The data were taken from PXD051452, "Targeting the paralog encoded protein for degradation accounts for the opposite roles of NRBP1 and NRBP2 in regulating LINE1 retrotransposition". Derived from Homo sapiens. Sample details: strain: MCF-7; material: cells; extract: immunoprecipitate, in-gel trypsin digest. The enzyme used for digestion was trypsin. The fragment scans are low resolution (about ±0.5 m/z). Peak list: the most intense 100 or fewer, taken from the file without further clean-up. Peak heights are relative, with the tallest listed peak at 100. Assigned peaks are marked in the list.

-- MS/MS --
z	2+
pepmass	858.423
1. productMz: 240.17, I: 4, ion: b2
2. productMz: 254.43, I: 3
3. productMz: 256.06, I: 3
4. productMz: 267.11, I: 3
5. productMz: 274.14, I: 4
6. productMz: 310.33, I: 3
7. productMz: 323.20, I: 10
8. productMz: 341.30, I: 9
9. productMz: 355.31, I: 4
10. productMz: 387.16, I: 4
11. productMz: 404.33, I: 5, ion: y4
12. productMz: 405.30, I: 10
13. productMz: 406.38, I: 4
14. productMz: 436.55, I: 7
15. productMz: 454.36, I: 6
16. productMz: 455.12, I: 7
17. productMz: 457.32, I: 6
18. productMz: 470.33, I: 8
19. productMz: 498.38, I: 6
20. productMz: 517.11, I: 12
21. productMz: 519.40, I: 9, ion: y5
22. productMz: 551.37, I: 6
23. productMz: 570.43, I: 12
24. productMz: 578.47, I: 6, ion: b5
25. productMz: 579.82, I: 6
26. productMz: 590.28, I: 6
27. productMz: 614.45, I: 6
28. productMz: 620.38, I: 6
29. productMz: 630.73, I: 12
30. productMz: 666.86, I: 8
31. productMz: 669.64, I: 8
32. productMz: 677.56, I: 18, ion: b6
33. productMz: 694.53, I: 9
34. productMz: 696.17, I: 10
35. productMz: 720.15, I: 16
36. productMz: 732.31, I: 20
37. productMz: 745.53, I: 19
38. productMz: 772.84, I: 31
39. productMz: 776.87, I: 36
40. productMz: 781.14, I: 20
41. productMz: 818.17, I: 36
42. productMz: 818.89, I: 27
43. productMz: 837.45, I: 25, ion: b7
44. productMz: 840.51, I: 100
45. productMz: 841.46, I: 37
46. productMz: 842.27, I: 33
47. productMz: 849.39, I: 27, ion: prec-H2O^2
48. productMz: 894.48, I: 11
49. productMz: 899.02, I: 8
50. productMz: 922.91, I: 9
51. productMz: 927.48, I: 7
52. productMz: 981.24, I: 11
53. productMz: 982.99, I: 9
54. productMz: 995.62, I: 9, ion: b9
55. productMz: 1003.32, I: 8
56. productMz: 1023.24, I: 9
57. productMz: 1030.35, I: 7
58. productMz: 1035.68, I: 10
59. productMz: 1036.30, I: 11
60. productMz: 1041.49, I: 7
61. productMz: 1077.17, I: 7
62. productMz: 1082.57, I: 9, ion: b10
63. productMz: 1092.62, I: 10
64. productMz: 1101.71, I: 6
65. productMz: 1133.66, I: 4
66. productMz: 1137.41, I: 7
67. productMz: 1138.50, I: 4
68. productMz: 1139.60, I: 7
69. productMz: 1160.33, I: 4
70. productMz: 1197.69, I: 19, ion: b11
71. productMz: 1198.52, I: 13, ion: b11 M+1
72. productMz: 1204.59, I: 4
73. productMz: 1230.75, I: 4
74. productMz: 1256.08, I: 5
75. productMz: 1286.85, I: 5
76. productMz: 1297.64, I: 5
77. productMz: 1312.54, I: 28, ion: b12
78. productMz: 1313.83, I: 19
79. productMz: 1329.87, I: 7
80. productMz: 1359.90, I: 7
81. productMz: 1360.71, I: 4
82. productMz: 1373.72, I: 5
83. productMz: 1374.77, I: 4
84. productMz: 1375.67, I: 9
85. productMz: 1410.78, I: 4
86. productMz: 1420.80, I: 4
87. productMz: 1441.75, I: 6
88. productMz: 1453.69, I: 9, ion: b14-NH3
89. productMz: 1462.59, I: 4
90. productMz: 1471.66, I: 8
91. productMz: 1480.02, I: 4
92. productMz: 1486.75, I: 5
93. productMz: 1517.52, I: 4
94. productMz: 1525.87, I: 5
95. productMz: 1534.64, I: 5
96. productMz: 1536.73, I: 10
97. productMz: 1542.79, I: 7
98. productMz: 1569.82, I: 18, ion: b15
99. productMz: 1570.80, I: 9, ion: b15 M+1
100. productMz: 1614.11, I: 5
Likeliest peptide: [Delta:H(2)C(2)]-RGPQLVC[Carbamidomethyl]TGSDDGTVK (50%)